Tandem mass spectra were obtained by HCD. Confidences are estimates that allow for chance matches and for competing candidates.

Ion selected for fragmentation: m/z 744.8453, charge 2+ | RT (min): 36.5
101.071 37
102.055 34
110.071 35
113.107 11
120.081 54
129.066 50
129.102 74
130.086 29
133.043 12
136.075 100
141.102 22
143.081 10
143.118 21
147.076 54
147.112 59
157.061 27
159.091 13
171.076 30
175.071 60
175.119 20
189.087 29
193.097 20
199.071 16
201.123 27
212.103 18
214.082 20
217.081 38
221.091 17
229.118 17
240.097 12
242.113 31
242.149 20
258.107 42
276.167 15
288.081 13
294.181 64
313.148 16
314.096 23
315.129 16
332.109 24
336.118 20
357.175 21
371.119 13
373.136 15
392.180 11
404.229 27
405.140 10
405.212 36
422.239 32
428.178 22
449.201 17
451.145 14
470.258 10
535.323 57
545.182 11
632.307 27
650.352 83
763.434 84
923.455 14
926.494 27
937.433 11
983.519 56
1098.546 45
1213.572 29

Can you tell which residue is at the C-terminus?
The residue is lysine (K).

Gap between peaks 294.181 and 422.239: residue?
The gap is 128.058, which matches glutamine (Q), residue mass 128.059.

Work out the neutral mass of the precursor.
Result 1487.676 Da; calc: (m/z − 1.00728) × 2.

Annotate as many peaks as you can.
147.112 is y1 +K | 294.181 is y2 +F | 422.239 is y3 +Q | 535.323 is y4 +L | 650.352 is y5 +D | 763.434 is y6 +I | 926.494 is y7 +Y | 983.519 is y8 +G | 1098.546 is y9 +D | 1213.572 is y10 +D | 175.071 is b2 +SS | 129.102 is y1-H2O | 130.086 is y1-NH3 | 404.229 is y3-H2O | 405.212 is y3-NH3 | 157.061 is b2-H2O | 258.107 is b3-H2O | 373.136 is b4-H2O | 545.182 is b6-H2O | 147.076 is a2 | 171.076 is int ST-H2O | 189.087 is int ST | 193.097 is int GY-CO | 199.071 is int TD-H2O | 201.123 is int ID-CO | 217.081 is int TD | 221.091 is int GY | 229.118 is int ID | 242.149 is int LQ | 288.081 is int DDG | 314.096 is int TDD-H2O | 332.109 is int TDD | 336.118 is int DGY | 357.175 is int DLQ | 392.180 is int YID | 449.201 is int DGYI | 451.145 is int DDGY | 470.258 is int IDLQ | 101.071 is imm(Q) | 120.081 is imm(F) | 136.075 is imm(Y)

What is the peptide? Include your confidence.
- SSTDDGYIDLQFK: 99%

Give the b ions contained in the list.
b2.